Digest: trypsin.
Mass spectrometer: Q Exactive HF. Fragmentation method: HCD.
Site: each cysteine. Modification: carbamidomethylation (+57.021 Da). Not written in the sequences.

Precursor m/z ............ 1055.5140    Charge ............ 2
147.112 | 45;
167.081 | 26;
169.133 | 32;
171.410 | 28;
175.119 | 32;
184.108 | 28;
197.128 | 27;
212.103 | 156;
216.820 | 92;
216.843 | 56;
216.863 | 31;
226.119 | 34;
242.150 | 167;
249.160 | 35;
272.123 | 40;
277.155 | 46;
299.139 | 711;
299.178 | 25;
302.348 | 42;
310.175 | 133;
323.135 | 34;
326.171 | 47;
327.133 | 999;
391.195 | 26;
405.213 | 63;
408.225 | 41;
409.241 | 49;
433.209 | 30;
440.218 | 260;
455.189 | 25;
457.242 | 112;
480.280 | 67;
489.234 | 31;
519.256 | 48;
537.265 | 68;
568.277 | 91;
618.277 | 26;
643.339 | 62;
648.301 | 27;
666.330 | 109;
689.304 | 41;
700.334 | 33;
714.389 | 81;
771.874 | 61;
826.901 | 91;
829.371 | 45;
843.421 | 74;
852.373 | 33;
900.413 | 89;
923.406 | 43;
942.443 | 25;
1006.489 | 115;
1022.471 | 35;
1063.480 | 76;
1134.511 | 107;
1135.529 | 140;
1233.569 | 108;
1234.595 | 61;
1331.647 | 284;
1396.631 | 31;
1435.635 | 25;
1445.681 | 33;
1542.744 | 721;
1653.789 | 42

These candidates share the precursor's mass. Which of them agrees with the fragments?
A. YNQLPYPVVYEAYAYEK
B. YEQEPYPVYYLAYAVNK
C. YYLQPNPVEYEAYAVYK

C = YYLQPNPVEYEAYAVYK. Series b and y, matched ions: 7 for A, 2 for B and 18 for C.

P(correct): 99%
Interpreted peaks: 147.112 is y1+ | 169.133 is int PV-CO | 184.108 is int PN-CO | 197.128 is int PV | 212.103 is int PN | 226.119 is int QP | 242.150 is int LQ | 249.160 is int YL-CO | 277.155 is int YL | 299.139 is a2+ | 310.175 is y2+ | 326.171 is int PVE | 327.133 is b2+ | 405.213 is int YLQ | 408.225 is int PNPV | 409.241 is y3+ | 440.218 is b3+ | 480.280 is y4+ | 489.234 is int PVEY | 537.265 is int PNPVE | 568.277 is b4+ | 618.277 is int PVEYE | 643.339 is y5+ | 648.301 is b5-NH3+ | 666.330 is y11++ | 771.874 is y13++ | 826.901 is y14-H2O++ | 843.421 is y7+ | 1006.489 is y8+ | 1135.529 is y9+ | 1234.595 is y10+ | 1331.647 is y11+ | 1396.631 is b11+ | 1445.681 is y12+ | 1542.744 is y13+ | 1653.789 is y14-NH3+